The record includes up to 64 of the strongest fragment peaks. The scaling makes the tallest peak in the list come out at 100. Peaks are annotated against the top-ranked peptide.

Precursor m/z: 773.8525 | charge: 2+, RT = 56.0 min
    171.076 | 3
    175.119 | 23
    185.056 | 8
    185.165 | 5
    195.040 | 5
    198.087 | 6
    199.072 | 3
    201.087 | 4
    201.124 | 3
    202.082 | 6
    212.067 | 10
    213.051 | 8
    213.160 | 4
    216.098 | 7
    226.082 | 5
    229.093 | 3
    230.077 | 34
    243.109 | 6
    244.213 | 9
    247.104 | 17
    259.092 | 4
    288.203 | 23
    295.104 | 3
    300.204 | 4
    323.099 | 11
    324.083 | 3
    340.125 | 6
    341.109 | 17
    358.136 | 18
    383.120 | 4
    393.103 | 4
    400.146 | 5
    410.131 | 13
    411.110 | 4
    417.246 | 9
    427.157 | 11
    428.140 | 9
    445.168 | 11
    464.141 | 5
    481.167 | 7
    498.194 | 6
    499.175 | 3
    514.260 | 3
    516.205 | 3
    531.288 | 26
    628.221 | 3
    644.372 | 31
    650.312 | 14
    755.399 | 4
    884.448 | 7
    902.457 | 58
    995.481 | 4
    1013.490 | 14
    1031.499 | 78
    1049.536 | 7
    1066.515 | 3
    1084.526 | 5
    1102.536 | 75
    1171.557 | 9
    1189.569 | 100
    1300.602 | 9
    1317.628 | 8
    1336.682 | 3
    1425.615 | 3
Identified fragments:
m/z 175.12: y1
m/z 198.09: internal QS-H2O
m/z 201.09: internal AE
m/z 202.08: a2
m/z 212.07: b2-H2O
m/z 213.05: b2-NH3
m/z 216.10: internal QS
m/z 230.08: b2
m/z 243.11: internal NQ
m/z 259.09: internal EE
m/z 288.20: y2
m/z 340.13: b3-H2O
m/z 341.11: b3-NH3
m/z 358.14: b3
m/z 417.25: y3
m/z 427.16: b4-H2O
m/z 428.14: b4-NH3
m/z 445.17: b4
m/z 498.19: b5-H2O
m/z 499.18: b5-NH3
m/z 514.26: y4-NH3
m/z 516.21: b5
m/z 531.29: y4
m/z 628.22: b6-NH3
m/z 644.37: y5
m/z 650.31: y11-H2O++
m/z 755.40: y6-H2O
m/z 884.45: y7-H2O
m/z 902.46: y7
m/z 1013.49: y8-H2O
m/z 1031.50: y8
m/z 1084.53: y9-H2O
m/z 1102.54: y9
m/z 1171.56: y10-H2O
m/z 1189.57: y10
m/z 1300.60: y11-NH3
m/z 1317.63: y11
Assignment: DNQSAEEELNELR
Chance of being right: 99%
Mods: none
Elemental formula: C61H99N19O28
Monoisotopic mass: 1545.6907 Da
Error: -0.2 ppm
Backbone bonds with an ion: 10 of 12
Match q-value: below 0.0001
Source protein: Myosin heavy chain (EHI_110180, C4LU72)
Residues: 1532-1544
Measured neutral mass: 1545.690 Da

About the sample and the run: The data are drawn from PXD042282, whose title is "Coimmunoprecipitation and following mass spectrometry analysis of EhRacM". Species of origin: Entamoeba histolytica HM-1:IMSS. Conditions of this sample: strain: HM-1:IMSS; material: trophozoites; genotype: empty vector (pEhEx-HA mock); treatment: DSP crosslinking; medium: BIS medium; extract: anti-HA co-immunoprecipitation eluate. Proteins were proteolysed with trypsin. Run on Orbitrap Fusion Lumos.